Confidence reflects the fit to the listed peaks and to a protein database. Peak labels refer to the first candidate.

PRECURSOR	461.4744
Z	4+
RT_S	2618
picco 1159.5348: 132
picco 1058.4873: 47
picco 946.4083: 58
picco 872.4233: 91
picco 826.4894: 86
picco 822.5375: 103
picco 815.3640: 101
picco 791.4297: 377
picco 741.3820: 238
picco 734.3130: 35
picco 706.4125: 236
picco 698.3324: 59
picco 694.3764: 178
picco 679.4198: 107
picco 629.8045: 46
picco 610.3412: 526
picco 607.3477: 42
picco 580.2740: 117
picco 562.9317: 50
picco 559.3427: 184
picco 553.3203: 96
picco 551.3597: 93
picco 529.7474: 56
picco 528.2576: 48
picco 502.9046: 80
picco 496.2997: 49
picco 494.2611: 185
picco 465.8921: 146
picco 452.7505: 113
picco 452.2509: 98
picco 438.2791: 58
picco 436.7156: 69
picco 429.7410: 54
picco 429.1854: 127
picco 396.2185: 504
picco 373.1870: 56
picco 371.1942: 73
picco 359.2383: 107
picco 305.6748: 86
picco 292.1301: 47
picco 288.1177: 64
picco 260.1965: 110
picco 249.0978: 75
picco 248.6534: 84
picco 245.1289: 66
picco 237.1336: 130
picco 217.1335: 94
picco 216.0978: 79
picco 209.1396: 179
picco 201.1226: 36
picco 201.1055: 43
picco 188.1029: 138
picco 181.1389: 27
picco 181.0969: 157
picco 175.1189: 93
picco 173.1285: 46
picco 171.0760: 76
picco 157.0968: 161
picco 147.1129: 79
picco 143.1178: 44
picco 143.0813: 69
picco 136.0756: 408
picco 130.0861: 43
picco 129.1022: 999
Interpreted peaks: 129.1022 a2, 136.0756 immonium Y, 157.0968 b2, 173.1285 int VT-CO, 175.1189 y1, 201.1226 int VT, 209.1396 int HV-CO, 237.1336 int HV, 248.6534 y4 2+, 288.1177 int TGE, 292.1301 int YQ, 305.6748 y6 2+, 359.2383 y3, 371.1942 y7 2+, 429.1854 int YQH, 436.7156 y8 2+, 465.8921 y13 3+, 496.2997 y4, 528.2576 int VYQH, 529.7474 y10 2+, 553.3203 y5, 562.9317 y15 3+, 580.2740 y11 2+, 610.3412 y6, 629.8045 y12 2+, 698.3324 y13 2+, 734.3130 b14-NH3 2+, 741.3820 y7, 872.4233 y8, 1058.4873 y10, 1159.5348 y11
Possible sequences:
- GVYQHVTGEMMGGHAIR (99%)
Theoretical neutral mass: 1841.8665 Da; Error: +1.1 ppm; Source protein: Cathepsin B (CTSB, P07858); Taxon: Homo sapiens; Precursor neutral mass: 1841.868 Da

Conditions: Source organism: Homo sapiens. Fragmentation type: HCD.